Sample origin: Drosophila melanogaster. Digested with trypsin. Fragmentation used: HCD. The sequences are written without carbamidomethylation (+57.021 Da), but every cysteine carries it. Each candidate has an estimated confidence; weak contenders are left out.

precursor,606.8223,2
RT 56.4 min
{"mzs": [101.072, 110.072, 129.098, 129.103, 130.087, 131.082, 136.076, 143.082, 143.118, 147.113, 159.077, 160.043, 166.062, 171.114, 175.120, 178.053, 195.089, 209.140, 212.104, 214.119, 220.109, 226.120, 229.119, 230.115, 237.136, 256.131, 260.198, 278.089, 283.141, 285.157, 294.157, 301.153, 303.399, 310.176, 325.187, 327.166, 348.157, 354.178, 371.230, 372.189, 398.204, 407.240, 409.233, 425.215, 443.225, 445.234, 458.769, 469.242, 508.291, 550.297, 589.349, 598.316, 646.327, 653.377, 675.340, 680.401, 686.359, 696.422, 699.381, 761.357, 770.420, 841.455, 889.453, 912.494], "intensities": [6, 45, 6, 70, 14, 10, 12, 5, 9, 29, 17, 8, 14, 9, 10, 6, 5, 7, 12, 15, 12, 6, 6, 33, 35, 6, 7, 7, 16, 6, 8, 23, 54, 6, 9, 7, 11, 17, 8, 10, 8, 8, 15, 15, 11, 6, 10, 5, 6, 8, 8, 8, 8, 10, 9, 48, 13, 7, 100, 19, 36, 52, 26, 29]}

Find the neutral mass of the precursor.
1211.630 Da [(m/z − 1.00728) × 2].

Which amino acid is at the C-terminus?
R = arginine.

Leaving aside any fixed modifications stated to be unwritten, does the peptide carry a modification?
The answer is no.

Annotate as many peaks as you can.
a2 at 131.082, b2 at 159.077, y1 at 175.120, b3-H2O at 212.104, internal AAA at 214.119, internal APG at 226.120, b3 at 230.115, b4-H2O at 283.141, internal AAAA at 285.157, b4 at 301.153, b5-H2O at 354.178, b5 at 372.189, b6-H2O at 425.215, b6 at 443.225, y7 at 699.381, y8 at 770.420, y9 at 841.455, y10 at 912.494

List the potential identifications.
SAAAAAAPGGAIER (prob. 99%)

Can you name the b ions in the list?
b2, b3, b4, b5 and b6.